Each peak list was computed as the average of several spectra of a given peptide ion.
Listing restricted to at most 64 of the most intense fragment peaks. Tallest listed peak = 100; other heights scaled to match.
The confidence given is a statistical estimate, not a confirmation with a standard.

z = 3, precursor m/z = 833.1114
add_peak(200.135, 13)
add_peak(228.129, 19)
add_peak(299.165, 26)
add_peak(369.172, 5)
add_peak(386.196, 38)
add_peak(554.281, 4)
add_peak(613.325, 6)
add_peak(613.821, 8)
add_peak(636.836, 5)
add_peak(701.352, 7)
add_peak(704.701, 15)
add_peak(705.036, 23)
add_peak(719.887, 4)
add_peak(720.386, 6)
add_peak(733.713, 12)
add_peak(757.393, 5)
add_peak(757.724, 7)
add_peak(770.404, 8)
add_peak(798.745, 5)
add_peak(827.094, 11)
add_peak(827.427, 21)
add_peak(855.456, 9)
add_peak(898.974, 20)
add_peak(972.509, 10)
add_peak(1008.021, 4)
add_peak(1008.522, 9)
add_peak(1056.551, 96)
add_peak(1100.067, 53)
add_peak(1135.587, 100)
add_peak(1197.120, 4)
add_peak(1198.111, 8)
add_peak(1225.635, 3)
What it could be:
1. NIASPAFSGLTGRPPPLDLSSFPR | good
PTMs: none | Formula: C113H177N31O33 | Calculated monoisotopic mass: 2496.3125 Da | Cleavages seen: 10 of 23
Identified fragments: y22++ 1135.587, y20++ 1056.551, y21++ 1100.067, b4+ 386.196, b3+ 299.165, parent-NH3+++ 827.427, y17++ 898.974, b2+ 228.129, a2+ 200.135, y21+++ 733.713, parent-H2O+++ 827.094, y18++ 972.509, y16++ 855.456, y11++ iso1 613.821, y14++ 770.404, y22+++ iso1 757.724, b7+ 701.352, y11++ 613.325, y13++ iso1 720.386, b4-NH3+ 369.172, b13++ 636.836, y22+++ 757.393, y13++ 719.887, b6+ 554.281, y19++ 1008.021, y11+ 1225.635

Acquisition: Species of origin: Zea mays. Fragmentation type: CID.